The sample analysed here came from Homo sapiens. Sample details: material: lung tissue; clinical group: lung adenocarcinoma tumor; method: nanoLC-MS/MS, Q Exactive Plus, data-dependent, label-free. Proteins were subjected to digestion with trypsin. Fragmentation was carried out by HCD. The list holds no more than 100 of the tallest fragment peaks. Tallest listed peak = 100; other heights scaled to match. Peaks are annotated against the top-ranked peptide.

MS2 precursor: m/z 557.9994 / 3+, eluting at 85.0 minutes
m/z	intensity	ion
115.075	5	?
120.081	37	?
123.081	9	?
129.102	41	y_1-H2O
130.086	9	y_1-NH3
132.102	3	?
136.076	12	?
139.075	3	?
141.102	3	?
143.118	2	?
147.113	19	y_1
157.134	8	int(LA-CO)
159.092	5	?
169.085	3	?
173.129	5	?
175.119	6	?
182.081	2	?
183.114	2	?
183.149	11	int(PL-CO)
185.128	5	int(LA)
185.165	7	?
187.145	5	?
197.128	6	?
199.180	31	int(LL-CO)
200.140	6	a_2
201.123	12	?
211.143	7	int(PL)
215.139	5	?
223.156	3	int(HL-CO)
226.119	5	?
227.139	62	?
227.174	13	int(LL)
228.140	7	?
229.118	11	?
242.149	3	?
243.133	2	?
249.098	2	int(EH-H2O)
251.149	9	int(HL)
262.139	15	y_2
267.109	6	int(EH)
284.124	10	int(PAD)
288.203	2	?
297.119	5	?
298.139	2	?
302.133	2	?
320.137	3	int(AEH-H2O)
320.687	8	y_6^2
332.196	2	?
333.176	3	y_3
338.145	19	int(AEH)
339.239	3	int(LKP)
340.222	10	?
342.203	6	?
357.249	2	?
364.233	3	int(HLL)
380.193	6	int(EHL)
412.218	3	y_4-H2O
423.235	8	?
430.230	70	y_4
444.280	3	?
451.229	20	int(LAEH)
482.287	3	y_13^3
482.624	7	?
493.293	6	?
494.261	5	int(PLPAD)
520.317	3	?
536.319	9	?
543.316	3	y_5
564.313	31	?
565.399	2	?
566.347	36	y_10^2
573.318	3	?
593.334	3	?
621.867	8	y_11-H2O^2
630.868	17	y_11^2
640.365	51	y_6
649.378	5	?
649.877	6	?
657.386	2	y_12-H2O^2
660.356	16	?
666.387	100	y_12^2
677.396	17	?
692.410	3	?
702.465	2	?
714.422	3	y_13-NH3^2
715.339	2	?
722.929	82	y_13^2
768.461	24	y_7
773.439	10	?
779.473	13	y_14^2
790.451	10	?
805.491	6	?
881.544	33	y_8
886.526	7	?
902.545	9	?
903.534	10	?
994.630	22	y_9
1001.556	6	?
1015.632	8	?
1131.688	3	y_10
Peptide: (carb)-ALLAEHLLKPLPADK (99%)
PTMs: carbamylation on the N-terminus; Formula: C77H130N20O21; Monoisotopic mass: 1670.9719 Da; Precursor error: +2.6 ppm; Share of listed intensity explained: 62%; From protein: Glycolipid transfer protein (GLTP, Q9NZD2); Measured neutral mass: 1670.976 Da; Residues whose order the peaks leave open: none